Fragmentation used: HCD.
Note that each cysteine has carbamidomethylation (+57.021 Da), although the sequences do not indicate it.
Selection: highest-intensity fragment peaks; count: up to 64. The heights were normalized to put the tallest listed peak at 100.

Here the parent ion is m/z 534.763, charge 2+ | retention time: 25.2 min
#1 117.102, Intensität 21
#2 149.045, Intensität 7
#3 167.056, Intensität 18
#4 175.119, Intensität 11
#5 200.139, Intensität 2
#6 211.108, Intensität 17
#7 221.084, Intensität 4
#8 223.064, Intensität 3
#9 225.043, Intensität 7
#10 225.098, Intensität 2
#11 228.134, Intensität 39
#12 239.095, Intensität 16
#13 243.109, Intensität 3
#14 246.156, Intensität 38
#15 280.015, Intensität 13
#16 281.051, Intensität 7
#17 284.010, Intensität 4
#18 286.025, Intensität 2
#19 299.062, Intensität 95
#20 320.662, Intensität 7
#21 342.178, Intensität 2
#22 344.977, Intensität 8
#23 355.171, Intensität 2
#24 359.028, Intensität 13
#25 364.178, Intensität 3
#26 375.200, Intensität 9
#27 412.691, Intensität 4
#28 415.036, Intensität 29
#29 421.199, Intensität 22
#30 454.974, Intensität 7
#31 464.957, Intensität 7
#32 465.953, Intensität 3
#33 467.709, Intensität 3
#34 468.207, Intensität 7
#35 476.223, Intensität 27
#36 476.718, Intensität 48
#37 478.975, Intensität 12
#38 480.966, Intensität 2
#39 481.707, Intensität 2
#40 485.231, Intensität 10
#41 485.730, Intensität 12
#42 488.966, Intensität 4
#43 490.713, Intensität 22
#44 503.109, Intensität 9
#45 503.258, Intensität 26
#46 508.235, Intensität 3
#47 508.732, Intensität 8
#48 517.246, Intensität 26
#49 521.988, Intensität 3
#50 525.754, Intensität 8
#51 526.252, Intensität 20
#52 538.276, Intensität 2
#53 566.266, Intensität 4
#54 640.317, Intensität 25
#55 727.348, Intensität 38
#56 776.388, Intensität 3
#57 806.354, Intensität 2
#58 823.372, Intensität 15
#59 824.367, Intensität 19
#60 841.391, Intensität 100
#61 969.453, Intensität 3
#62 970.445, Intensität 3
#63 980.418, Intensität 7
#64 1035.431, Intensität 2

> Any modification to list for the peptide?
No, none to report.

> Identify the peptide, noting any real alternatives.
VQNSHQEAR (firm, 99%)

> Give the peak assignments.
{"175.119": "y1", "200.139": "a2", "211.108": "b2-NH3", "225.098": "SH internal", "228.134": "b2", "243.109": "QN internal", "246.156": "y2", "320.662": "y5(2+)", "342.178": "b3", "355.171": "y6-H2O(2+)", "364.178": "y6(2+)", "375.200": "y3", "412.691": "y7-NH3(2+)", "421.199": "y7(2+)", "476.223": "y8-H2O(2+)", "476.718": "y8-NH3(2+)", "485.231": "y8(2+)", "485.730": "y8(2+) 13C", "503.258": "y4", "525.754": "parent-H2O(2+)", "526.252": "parent-NH3(2+)", "538.276": "a5", "566.266": "b5", "640.317": "y5", "727.348": "y6", "823.372": "b7", "824.367": "y7-NH3", "841.391": "y7", "969.453": "y8"}

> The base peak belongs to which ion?
The signal at m/z 841.391 is annotated y7: the last 7 residues (NSHQEAR), charge 1+.